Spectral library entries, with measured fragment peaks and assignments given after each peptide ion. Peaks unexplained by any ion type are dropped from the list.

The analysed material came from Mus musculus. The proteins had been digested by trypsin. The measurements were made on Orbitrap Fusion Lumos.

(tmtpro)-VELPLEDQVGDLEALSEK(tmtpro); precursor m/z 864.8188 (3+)
101.071	8	immonium Q
102.056	9	immonium E
183.114	4	internal-LS-H2O
201.124	8	internal-LS
243.133	5	internal-EL
244.094	9	internal-DQ
305.216	9	cleaved tag
340.189	10	internal-ELP
376.289	5	a1
404.285	15	b1
451.322	48	y1
455.216	15	internal-PLED
533.328	31	b2
580.357	10	y2
646.412	100	b3
667.394	40	y3
780.482	9	y4
851.521	9	y5
856.551	25	b5
985.597	10	b6
1100.612	12	b7
1228.677	9	b8
Match confidence: almost certain, 99%

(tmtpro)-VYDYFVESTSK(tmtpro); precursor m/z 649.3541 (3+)
102.055	8	immonium E
120.081	100	immonium F
136.076	45	immonium Y
305.216	15	cleaved tag
376.291	5	a1
404.284	23	b1
451.321	52	y1
538.354	29	y2
567.352	6	b2
639.405	16	y3
681.356	6	y9-H2O++
682.376	79	b3
726.423	9	y4
845.441	70	b4
855.481	7	y5
964.509	13	a5
992.503	40	b5
Match confidence: almost certain, 99%

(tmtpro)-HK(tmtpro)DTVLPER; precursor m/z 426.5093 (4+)
102.056	10	immonium E
110.072	85	immonium H
112.088	6	immonium R-NH3
158.094	10	y1-NH3
175.120	70	y1
199.108	7	internal-PE-CO
201.111	9	y3++
221.642	62	b1++
227.104	13	internal-PE
292.199	8	b2+++
305.216	56	cleaved tag
330.540	67	b3+++
383.207	7	y3-H2O
384.189	27	y3-NH3
401.216	100	y3
414.280	12	a1
437.792	8	b2++
442.276	18	b1
495.311	36	b3++
514.300	47	y4
536.825	11	b4-H2O++
545.830	22	b4++
548.335	12	internal-K(tmtpro)D
613.371	16	y5
631.378	10	y8++
714.417	18	y6
829.444	9	y7
Match confidence: almost certain, 99%

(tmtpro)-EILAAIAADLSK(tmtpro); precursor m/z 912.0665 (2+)
305.217	45	cleaved tag
434.260	80	b1
451.322	67	y1
547.343	71	b2
651.436	42	y3
660.433	74	b3
731.473	79	b4
802.504	100	b5
908.562	26	y6
915.591	37	b6
986.629	25	b7
1172.706	30	b9
Match confidence: almost certain, 99%